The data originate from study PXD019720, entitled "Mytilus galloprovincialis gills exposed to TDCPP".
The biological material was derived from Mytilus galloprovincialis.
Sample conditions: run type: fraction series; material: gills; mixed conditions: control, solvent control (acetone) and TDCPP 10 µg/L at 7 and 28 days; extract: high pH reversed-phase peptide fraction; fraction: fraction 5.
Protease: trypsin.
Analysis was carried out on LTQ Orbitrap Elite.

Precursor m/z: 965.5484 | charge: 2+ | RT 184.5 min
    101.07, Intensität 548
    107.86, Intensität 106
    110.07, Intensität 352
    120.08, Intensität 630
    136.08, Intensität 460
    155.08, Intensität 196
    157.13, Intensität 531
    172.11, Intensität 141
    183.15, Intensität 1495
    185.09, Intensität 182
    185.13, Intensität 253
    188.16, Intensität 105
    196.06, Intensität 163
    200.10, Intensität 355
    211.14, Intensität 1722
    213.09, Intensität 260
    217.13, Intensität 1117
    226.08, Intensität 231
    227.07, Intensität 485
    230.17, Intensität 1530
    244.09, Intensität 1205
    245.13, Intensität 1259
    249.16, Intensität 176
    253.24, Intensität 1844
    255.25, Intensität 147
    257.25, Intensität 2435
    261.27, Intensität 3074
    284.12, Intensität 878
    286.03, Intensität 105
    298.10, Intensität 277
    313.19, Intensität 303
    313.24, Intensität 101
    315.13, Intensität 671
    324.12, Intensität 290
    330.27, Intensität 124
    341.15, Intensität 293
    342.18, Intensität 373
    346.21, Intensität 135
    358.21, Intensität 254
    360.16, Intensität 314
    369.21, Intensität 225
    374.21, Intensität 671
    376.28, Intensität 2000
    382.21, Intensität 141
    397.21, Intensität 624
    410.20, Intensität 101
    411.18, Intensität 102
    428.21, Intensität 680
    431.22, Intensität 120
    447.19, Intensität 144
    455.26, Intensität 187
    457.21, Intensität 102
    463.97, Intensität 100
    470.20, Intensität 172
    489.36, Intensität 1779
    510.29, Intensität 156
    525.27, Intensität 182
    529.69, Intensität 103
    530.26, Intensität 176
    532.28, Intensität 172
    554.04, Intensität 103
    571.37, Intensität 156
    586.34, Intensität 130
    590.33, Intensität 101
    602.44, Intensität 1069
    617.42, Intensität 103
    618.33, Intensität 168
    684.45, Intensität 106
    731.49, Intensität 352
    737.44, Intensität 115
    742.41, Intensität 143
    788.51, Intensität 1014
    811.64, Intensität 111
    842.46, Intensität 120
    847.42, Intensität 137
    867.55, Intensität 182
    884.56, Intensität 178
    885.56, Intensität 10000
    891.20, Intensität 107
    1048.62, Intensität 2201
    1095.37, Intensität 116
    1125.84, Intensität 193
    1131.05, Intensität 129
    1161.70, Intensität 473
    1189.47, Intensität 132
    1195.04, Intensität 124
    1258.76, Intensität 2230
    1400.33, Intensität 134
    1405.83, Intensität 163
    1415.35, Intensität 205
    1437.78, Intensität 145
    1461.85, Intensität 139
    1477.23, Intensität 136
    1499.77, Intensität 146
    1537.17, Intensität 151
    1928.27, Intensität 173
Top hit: LAQDPFPLYPGEILK[+229.1629] (secure, 99%)
Mods: a TMT 6/10/11-plex tag on K15 | Formula: C90[13C]4H145N18[15N]O24 | Error: +0.4 ppm | Share of listed intensity explained: 73% | Cleavages seen: 13 of 14 | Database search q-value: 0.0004
Annotation:
imm(Q) 101.07
imm(F) 120.08
imm(Y) 136.08
PG internal 155.08
a2 157.13
AQ-CO internal 172.11
PL-CO internal 183.15
DP-CO internal 185.09
b2 185.13
AQ internal 200.10
PL internal 211.14
DP internal 213.09
PF-CO internal 217.13
whole tag 230.17
QD internal 244.09
PF internal 245.13
PGE internal 284.12
b3 313.19
AQD internal 315.13
QDP internal 341.15
PFP internal 342.18
FPL internal 358.21
DPF internal 360.16
PLY internal 374.21
y1 376.28
PGEI internal 397.21
b4-H2O 410.20
b4-NH3 411.18
b4 428.21
YPGE internal 447.19
PFPL internal 455.26
DPFP internal 457.21
y2 489.36
PGEIL internal 510.29
b5 525.27
y3 602.44
PFPLY internal 618.33
y4 731.49
y5 788.51
y6-H2O 867.55
y6 885.56
y7 1048.62
y8 1161.70
y9 1258.76
y10 1405.83